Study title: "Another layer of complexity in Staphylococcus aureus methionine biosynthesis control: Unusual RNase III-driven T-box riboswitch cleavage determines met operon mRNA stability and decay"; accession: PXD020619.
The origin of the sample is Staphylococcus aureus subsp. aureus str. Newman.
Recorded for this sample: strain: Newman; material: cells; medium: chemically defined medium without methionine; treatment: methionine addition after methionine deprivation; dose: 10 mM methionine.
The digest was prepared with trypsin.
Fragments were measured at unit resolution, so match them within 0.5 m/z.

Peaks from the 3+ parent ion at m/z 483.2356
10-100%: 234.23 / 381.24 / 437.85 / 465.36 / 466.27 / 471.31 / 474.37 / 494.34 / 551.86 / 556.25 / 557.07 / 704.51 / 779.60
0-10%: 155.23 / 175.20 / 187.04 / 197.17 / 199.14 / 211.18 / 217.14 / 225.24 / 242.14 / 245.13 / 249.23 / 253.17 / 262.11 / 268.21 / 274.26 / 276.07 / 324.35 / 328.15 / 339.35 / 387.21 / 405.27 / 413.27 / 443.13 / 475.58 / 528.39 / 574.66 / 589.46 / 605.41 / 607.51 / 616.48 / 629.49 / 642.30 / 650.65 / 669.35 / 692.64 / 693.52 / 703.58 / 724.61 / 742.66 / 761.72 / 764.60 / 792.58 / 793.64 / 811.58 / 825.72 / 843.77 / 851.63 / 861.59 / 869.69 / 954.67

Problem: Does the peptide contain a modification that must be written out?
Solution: Modifications to report: none.

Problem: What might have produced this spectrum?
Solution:
* ESEDLLREAEEK (99%)

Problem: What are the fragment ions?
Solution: 199.14 (b2-H2O), 217.14 (b2), 328.15 (b3-H2O), 381.24 (y6++), 387.21 (y3-H2O), 405.27 (y3), 413.27 (b7-H2O++), 437.85 (y7++), 443.13 (b4-H2O), 494.34 (y8++), 551.86 (y9++), 556.25 (b5-H2O), 605.41 (y5), 616.48 (y10++), 669.35 (b6-H2O)

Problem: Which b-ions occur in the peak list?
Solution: b2.

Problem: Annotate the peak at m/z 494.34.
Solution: Identity of m/z 494.34: y8++ - the last 8 residues (LLREAEEK), charge 2+.

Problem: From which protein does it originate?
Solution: Ribonuclease J 2 (rnj2, Q99UJ7), residues 498 to 509.

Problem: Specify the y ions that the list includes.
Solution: y3, y5, y6, y7, y8, y9 and y10.